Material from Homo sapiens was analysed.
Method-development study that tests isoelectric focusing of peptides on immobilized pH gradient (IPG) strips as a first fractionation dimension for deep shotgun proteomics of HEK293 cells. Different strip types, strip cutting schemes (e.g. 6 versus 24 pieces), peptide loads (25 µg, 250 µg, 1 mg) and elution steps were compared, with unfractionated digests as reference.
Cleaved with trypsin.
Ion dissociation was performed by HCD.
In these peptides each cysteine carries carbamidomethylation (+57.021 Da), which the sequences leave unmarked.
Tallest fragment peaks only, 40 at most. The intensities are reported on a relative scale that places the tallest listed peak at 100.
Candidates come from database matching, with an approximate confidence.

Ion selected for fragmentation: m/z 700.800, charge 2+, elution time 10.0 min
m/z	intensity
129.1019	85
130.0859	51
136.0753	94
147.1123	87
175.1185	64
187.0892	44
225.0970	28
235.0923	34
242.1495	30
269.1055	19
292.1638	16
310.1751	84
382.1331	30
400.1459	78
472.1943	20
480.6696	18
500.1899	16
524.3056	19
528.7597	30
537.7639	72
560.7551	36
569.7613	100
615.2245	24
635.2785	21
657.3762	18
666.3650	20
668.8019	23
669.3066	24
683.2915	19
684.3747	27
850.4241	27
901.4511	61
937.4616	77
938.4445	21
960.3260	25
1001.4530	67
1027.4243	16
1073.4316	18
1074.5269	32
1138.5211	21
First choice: MMHSNM[+15.9949]ETLYK
Confidence in the match: 0.99
Mods: oxidation on M6 | Calculated mass: 1399.5934 Da | Explained intensity: 72% | Protein: Protein diaphanous homolog 1 (DIAPH1, O60610) | Protein positions: 1106-1116 | Protein's organism: Homo sapiens | Measured neutral mass: 1399.585 Da | Residues whose order the peaks leave open: S4-E7, T8-L9
Peaks accounted for:
129.1019	85	y1-H2O
130.0859	51	y1-NH3
136.0753	94	imm Y
147.1123	87	y1
175.1185	64	unknown
187.0892	44	unknown
225.0970	28	int. HS
235.0923	34	a2
242.1495	30	unknown
269.1055	19	int. MH
292.1638	16	y2-H2O
310.1751	84	y2
382.1331	30	b3-H2O
400.1459	78	b3
472.1943	20	unknown
480.6696	18	b8-H2O(2+)
500.1899	16	unknown
524.3056	19	y4
528.7597	30	unknown
537.7639	72	y9-CH4SO(2+)
560.7551	36	y9-H2O(2+)
569.7613	100	y9(2+)
615.2245	24	unknown
635.2785	21	y10(2+)
657.3762	18	unknown
666.3650	20	unknown
668.8019	23	precursor-CH4SO(2+)
669.3066	24	precursor-CH4SO(2+) isotope
683.2915	19	unknown
684.3747	27	unknown
850.4241	27	y7-CH4SO
901.4511	61	unknown
937.4616	77	y8-CH4SO
938.4445	21	unknown
960.3260	25	b8-H2O
1001.4530	67	y8
1027.4243	16	b9-CH4SO
1073.4316	18	unknown
1074.5269	32	unknown
1138.5211	21	y9